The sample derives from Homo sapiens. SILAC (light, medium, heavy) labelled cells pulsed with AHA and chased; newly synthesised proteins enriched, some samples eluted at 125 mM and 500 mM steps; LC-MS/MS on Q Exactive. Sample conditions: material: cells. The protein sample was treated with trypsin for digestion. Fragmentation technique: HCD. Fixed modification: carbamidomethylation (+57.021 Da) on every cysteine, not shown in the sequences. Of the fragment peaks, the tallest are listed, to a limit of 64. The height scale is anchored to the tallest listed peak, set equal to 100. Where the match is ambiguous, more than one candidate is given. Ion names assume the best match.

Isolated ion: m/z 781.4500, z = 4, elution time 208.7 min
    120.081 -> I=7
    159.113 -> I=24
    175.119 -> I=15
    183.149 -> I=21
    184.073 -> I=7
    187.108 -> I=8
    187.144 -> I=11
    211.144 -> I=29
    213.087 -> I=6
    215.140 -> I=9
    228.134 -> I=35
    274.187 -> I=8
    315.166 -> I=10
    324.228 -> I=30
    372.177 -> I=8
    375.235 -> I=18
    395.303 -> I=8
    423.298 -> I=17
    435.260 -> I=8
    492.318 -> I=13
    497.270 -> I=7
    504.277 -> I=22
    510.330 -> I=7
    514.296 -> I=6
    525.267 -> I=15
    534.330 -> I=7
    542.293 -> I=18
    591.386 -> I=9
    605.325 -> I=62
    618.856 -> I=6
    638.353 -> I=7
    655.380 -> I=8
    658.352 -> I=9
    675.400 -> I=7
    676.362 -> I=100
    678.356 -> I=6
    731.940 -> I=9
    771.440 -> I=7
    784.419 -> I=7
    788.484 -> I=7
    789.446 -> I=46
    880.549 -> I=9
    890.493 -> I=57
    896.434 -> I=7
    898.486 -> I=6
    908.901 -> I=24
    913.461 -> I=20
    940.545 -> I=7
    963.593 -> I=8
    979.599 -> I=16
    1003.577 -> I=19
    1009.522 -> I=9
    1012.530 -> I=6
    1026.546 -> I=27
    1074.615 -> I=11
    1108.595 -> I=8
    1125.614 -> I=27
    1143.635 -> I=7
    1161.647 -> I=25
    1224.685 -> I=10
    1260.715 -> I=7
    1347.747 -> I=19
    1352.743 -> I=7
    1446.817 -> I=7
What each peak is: y1 at 175.119, y2 at 274.187, y3 at 375.235, y4 at 504.277, y5 at 605.325, y6 at 676.362, y7 at 789.446, y8 at 890.493, y9 at 1003.577, y10 at 1074.615, y11 at 1161.647, y12 at 1260.715, y13 at 1347.747, y14 at 1446.817, b3 at 228.134, b4 at 315.166, b6 at 542.293, b7 at 655.380, b8 at 784.419, b9 at 913.461, b10 at 1026.546, b11 at 1125.614, b12 at 1224.685, b13 at 1352.743, y6-H2O at 658.352, y7-H2O at 771.440, y11-H2O at 1143.635, y18-H2O^2 at 940.545, b6-NH3 at 525.267, b7-NH3 at 638.353, b9-NH3 at 896.434, b10-NH3 at 1009.522, b11-NH3 at 1108.595, a6 at 514.296, int(VS-CO) at 159.113, int(PL-CO) at 183.149, int(VS) at 187.108, int(LT-CO) at 187.144, int(PL) at 211.144, int(LT) at 215.140, int(PLL) at 324.228, int(LEE) at 372.177, int(PLLV) at 423.298, int(PLLVS) at 510.330
Shortlist:
  GGISNILEELVVQPLLVSVSALTLATETVR isolated at M+1 (prob. 90%)
Elemental formula: C139H241N35O45 | Matched intensity: 82% | Source protein: T-complex protein 1 subunit delta (CCT4, P50991) | Location: 498-527 | Species: Homo sapiens | Measured neutral mass: 3121.771 Da (M+1 peak)